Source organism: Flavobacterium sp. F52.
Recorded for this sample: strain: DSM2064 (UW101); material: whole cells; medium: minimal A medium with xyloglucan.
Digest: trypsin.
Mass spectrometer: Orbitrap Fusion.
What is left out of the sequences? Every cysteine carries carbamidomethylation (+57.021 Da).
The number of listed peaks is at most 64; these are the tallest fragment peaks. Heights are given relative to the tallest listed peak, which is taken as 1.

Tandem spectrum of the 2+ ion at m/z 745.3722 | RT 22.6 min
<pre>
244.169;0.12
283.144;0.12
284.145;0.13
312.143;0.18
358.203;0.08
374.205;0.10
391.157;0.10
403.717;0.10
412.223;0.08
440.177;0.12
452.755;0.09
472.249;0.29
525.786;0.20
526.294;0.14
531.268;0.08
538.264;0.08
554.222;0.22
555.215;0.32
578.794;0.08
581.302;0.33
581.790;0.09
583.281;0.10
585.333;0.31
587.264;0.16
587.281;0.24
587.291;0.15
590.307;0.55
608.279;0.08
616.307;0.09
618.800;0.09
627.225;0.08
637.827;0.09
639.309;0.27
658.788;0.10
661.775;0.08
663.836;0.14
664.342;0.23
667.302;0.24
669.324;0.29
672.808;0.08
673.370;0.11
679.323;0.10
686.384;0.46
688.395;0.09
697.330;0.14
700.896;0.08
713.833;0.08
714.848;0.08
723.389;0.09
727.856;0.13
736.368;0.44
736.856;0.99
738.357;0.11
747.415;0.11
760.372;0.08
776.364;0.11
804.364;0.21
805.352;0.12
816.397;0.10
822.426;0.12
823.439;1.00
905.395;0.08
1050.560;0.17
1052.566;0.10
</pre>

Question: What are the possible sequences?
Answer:
* YFENIHTLNNPK: confident, 99%

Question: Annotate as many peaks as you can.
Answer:
283.14 → a2
358.20 → y3
391.16 → internal FEN
412.22 → y7^2+
440.18 → b3
472.25 → y4
525.79 → y9^2+
554.22 → b4
581.30 → y10-H2O^2+
581.79 → y10-NH3^2+
585.33 → y5
590.31 → y10^2+
639.31 → a5
663.84 → y11^2+
667.30 → b5
686.38 → y6
736.37 → prec-H2O^2+
736.86 → prec-NH3^2+
776.36 → a6
804.36 → b6
823.44 → y7
1050.56 → y9

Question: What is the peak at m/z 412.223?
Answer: Peak at m/z 412.223, assigned y7^2+: the last 7 residues (HTLNNPK), charge 2+.